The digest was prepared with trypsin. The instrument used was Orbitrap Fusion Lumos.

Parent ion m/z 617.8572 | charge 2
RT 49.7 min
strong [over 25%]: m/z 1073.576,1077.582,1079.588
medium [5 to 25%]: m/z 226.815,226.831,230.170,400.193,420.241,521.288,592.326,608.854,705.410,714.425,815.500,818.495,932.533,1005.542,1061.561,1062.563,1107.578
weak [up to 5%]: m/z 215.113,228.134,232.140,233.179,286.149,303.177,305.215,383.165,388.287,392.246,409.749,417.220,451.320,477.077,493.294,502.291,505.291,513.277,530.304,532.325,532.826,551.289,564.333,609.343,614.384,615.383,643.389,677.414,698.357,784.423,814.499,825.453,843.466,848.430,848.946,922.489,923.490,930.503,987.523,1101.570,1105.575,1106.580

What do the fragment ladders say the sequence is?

Precursor neutral mass is 1233.700 Da (m/z 617.8572, charge state 2+).

The y series goes from the C-terminus, and its starting value is water plus a proton (19.018):
y2 232.140: +213.122 = tentatively G + R, or N + V, order unknown
y3 303.177: +71.037 = A
y4 417.220: +114.043 = N
y5 530.304: +113.084 = L/I
y6 643.389: +113.085 = L/I
y7 714.425: +71.036 = A
y8 843.466: +129.041 = E
Intact peptide (MH+) less the final y ion: 391.24 = S with the terminal +304.21

The b-ion series, read from the N-terminus, with a start of 1.007 (one proton):
b1 392.246: +391.239 = S with the terminal +304.21
b2 521.288: +129.042 = E
b3 592.326: +71.038 = A
b4 705.410: +113.084 = L/I
b5 818.495: +113.085 = L/I
b6 932.533: +114.038 = N
Delta (MH+ - H2O - last b): 284.16 = tentatively Q + R, order unknown

The steps fix [TMTpro]-SEALLNA[gap 213.122], where a mass stands for residues that they leave open. L is written for L/I.

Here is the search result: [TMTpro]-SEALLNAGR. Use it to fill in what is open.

213.122 = GR (calculated 213.123)
The peptide's calculated mass is 1233.700 Da.

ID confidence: near certain
Fragment annotation:
- y2-NH3, 215.11
- y2, 232.14
- y3-NH3, 286.15
- y3, 303.18
- cleaved tag, 305.22
- b1, 392.25
- y4-NH3, 400.19
- y4, 417.22
- a2, 493.29
- y5-NH3, 513.28
- b2, 521.29
- y5, 530.30
- a3, 564.33
- b3, 592.33
- precursor-H2O²⁺, 608.85
- precursor-NH3²⁺, 609.34
- y6, 643.39
- a4, 677.41
- b4, 705.41
- y7, 714.43
- b5, 818.50
- y8-H2O, 825.45
- y8, 843.47
- b6, 932.53